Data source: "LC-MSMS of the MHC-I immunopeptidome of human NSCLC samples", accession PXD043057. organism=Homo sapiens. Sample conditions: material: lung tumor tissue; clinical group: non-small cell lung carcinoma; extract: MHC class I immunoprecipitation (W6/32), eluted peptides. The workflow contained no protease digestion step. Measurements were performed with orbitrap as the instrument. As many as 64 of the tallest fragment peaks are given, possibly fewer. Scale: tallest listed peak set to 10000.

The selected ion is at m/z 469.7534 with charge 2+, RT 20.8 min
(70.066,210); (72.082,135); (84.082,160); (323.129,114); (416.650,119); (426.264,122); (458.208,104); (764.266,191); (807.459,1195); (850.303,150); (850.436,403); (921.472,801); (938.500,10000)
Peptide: APRRPGPGM (60%); or another sequence or form (40%)
Ions assigned:
(70.066,210) = immonium P; (72.082,135) = ?; (84.082,160) = ?; (323.129,114) = ?; (416.650,119) = ?; (426.264,122) = ?; (458.208,104) = y5; (764.266,191) = ?; (807.459,1195) = ?; (850.303,150) = ?; (850.436,403) = y8-NH3; (921.472,801) = ?; (938.500,10000) = precursor